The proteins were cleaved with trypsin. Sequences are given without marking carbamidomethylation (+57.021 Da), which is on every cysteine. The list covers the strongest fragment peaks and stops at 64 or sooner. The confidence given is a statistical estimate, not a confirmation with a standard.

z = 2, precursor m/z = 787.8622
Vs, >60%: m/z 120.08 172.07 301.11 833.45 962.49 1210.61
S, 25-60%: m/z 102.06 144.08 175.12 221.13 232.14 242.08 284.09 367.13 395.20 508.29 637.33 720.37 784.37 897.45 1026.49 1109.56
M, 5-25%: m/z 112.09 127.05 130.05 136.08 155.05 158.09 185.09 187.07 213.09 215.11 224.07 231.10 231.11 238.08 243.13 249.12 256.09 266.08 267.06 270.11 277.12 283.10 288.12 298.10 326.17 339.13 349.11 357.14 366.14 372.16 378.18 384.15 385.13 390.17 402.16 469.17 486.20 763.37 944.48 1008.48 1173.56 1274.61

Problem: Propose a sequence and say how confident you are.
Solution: {"NGETFQ[+0.9840]LM[+15.9949]ELYGR": "99%"}

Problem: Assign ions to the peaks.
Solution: imm. E at 102.06, imm. R-NH3 at 112.09, imm. F at 120.08, imm. Y at 136.08, a_2 at 144.08, b_2-NH3 at 155.05, y_1-NH3 at 158.09, b_2 at 172.07, y_1 at 175.12, GE internal at 187.07, ET-H2O internal at 213.09, y_2-NH3 at 215.11, TF-CO internal at 221.13, ET internal at 231.10, TF-H2O internal at 231.11, y_2 at 232.14, Q[+0.9840]L internal at 243.13, TF internal at 249.12, GET-H2O internal at 270.11, FQ[+0.9840] internal at 277.12, b_3-H2O at 283.10, b_3-NH3 at 284.09, GET internal at 288.12, b_3 at 301.11, y_3-NH3 at 378.18, b_4-H2O at 384.15, b_4-NH3 at 385.13, Q[+0.9840]LM[+15.9949] internal at 390.17, y_3 at 395.20, b_4 at 402.16, y_4 at 508.29, y_5 at 637.33, y_6-CH4SO at 720.37, y_6 at 784.37, y_7-CH4SO at 833.45, y_7 at 897.45, y_8-CH4SO at 962.49, y_8-H2O at 1008.48, y_8 at 1026.49, y_9-CH4SO at 1109.56, y_9 at 1173.56, y_10-CH4SO at 1210.61, y_10 at 1274.61